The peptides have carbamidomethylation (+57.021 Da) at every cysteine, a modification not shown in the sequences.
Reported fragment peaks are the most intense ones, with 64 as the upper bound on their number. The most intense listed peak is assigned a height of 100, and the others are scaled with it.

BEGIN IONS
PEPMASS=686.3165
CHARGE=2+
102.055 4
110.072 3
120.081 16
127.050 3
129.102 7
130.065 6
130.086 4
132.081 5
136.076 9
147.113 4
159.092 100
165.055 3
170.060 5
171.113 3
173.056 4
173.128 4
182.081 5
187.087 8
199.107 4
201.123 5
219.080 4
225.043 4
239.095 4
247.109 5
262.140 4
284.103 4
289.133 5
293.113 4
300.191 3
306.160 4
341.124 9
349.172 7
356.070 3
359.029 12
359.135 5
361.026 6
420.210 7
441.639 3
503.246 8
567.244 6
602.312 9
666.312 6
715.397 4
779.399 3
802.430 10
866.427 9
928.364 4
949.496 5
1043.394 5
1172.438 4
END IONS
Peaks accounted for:
147.113: y1
262.140: y2
349.172: y3
420.210: y4
567.244: y5
666.312: y6
779.399: y7
866.427: y8
173.056: b2
359.135: b3
129.102: y1-H2O
130.086: y1-NH3
503.246: y5-CH4SO
602.312: y6-CH4SO
715.397: y7-CH4SO
802.430: y8-CH4SO
949.496: y9-CH4SO
341.124: b3-H2O
173.128: int(SI-CO)
201.123: int(SI)
219.080: int(M[Oxidation]A)
247.109: int(VM[Oxidation])
300.191: int(SIV)
120.081: imm. F
159.092: imm. W
Candidate: GDWFSIVM[Oxidation]ASDK - almost certain
PTMs: oxidation on M8 | Precursor mass error: +0.6 ppm | Share of listed intensity explained: 68% | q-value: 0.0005 | Order not shown by the fragments: G1-D2

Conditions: Biological source: Rattus norvegicus. Sample details: method: nanoLC-MS/MS, data-dependent acquisition, label-free. The proteins underwent trypsin digestion.